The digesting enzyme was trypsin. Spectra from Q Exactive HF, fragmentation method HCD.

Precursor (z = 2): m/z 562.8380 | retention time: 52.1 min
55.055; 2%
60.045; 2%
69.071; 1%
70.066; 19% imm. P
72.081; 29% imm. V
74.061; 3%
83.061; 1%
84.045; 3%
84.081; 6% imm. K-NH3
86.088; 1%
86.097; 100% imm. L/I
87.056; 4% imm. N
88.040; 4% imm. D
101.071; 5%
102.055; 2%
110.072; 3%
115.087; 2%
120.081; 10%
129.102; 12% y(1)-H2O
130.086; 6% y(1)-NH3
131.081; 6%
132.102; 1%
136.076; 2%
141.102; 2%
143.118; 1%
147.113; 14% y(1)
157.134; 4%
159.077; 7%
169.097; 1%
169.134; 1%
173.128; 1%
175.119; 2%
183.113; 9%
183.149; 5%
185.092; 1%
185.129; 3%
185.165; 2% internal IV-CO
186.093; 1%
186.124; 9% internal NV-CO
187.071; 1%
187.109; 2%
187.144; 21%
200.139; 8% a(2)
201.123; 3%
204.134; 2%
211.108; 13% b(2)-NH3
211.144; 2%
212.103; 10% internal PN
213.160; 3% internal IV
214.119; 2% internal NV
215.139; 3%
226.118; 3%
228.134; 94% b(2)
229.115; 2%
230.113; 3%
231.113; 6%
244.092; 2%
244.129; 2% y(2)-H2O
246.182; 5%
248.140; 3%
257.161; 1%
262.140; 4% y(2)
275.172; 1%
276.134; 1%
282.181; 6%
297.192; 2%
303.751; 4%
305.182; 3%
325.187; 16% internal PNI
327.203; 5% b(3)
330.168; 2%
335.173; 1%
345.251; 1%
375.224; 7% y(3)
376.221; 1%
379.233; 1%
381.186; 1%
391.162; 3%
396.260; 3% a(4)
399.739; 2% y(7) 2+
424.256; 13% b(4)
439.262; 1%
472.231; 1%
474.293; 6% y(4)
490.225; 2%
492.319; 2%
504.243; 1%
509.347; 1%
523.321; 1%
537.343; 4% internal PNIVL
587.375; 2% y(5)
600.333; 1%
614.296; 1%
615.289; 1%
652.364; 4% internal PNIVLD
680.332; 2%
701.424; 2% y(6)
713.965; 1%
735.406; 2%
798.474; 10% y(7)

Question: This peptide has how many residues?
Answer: The peptide has 10 residues.

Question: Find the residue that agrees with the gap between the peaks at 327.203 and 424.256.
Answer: gap=97.053; residue=proline (P); residue mass=97.053

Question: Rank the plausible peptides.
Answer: LNVPNIVLDK
Confidence in the match: 99%

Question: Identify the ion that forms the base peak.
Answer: The identity of the m/z 86.097 peak is imm. L/I: the immonium ion of leucine or isoleucine.